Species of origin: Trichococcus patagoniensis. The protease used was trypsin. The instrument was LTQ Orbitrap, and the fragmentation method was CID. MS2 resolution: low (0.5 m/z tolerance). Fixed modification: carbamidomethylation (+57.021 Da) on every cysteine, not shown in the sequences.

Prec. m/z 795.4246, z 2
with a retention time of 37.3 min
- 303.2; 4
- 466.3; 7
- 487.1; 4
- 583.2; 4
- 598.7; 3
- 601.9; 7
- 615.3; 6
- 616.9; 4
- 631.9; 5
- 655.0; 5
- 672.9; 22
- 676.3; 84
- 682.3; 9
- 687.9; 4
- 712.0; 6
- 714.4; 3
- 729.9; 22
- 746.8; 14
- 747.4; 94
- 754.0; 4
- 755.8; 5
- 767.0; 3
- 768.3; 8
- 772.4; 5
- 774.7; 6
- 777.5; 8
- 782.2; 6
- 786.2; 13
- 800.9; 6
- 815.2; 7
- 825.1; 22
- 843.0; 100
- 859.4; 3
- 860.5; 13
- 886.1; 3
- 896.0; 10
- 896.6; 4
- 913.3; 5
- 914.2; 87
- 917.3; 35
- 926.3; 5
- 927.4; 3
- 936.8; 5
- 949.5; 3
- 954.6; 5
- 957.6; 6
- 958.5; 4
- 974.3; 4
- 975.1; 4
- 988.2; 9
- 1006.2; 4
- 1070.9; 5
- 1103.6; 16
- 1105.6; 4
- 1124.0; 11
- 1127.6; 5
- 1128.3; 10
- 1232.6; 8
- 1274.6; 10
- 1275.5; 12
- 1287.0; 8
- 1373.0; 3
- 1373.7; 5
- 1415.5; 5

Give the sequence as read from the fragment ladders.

A neutral mass of 1588.835 Da follows from the precursor at m/z 795.4246 with charge 2+.

In the y series, reading runs from the C-terminus and begins at water plus a proton (19.018):
y2 303.2: +284.2 = a mass that would fit F + H, or H + M(+15.99), or K/Q + R
y3 466.3: +163.1 = Y
y5 676.3: +210.0 = a mass that would fit L/I + P
y6 747.4: +71.1 = A
y7 860.5: +113.1 = L/I
y8 917.3: +56.8 = G
y9 988.2: +70.9 = A
y10 1103.6: +115.4 = D
y11 1232.6: +129.0 = E
End of the y ladder to MH+: 357.2 = a stretch that the mass alone does not identify

b series read N-terminus first; origin at a proton (1.007):
b? 487.1: +486.1 = a stretch that the mass alone does not identify
b? 914.2: +427.1 = a stretch that the mass alone does not identify
b? 1415.5: +501.3 = a stretch that the mass alone does not identify
From the last b ion to the whole peptide (MH+ - H2O): 156.3 = R

Across the two ladders, b 1415.5 to the complement of y 303.2: 127.9 = K/Q

Reading, N- to C-terminus: (357.2 Da)EDAGLA(210.0 Da)Y(K/Q)R (unresolved stretches are given as masses). L = Leu or Ile.

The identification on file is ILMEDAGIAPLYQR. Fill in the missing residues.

357.2 Da is ILM, whose residues add up to 357.209.
210.0 Da is PL, whose residues add up to 210.137.
The peptide's calculated mass is 1588.828 Da.

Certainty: high
Ions assigned: y2 = 303.2 | y3 = 466.3 | b4 = 487.1 | y11++ = 616.9 | y5 = 676.3 | y12++ = 682.3 | y13-H2O++ or b7 = 729.9 | y6 = 747.4 | precursor-H2O++ = 786.2 | y7 = 860.5 | b9 = 914.2 | y8 = 917.3 | y9 = 988.2 | y10 = 1103.6 | y11 = 1232.6 | b13 = 1415.5